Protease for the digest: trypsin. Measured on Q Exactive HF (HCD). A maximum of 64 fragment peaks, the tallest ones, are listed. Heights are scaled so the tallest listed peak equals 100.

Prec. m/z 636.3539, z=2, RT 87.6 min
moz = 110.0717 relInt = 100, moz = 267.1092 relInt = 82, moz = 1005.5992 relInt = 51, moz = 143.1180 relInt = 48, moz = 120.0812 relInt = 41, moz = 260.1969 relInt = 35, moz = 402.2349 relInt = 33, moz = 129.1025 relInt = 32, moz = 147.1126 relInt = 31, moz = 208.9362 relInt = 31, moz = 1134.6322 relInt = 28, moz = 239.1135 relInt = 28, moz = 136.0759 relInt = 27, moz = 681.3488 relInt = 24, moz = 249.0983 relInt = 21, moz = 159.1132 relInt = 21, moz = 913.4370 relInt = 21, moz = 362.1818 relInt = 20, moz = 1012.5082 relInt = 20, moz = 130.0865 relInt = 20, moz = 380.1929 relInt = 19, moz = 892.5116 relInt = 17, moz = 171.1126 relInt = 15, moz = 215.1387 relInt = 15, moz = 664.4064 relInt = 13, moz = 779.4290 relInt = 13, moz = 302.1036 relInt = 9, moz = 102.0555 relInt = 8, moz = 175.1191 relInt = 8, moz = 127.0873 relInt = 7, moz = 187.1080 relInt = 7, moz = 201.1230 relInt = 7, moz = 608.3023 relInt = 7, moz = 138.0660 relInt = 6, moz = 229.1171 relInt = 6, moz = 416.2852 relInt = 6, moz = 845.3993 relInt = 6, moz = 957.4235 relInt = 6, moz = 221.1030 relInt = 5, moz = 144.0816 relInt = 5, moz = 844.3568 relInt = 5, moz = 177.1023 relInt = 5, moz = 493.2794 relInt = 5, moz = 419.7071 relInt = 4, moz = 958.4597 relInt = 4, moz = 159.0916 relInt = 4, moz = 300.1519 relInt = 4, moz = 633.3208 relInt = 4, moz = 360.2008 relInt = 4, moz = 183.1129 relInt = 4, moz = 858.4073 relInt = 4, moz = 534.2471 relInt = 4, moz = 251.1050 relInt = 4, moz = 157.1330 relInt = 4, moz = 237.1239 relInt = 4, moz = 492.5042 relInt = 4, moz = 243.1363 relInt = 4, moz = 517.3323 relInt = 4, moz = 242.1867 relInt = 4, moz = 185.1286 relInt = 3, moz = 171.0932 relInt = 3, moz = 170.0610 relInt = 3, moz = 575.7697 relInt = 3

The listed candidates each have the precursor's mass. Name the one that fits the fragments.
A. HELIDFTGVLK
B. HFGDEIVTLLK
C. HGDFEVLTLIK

A
A count of matched b and y ions gives 15 for A, 4 for B and 4 for C.

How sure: confident, 99%
Assigned peaks:
ion	m/z
immonium E	102.0555
immonium H	110.0717
immonium F	120.0812
y1-H2O	129.1025
y1-NH3	130.0865
y1	147.1126
int(ID-CO)	201.1230
int(ID)	229.1171
a2	239.1135
y2-H2O	242.1867
b2-H2O	249.0983
y2	260.1969
b2	267.1092
b3-H2O	362.1818
b3	380.1929
y4	416.2852
b7-H2O^2	419.7071
b4	493.2794
y5	517.3323
b5	608.3023
y6	664.4064
y7	779.4290
y8	892.5116
b8	913.4370
y9	1005.5992
b9	1012.5082
y10	1134.6322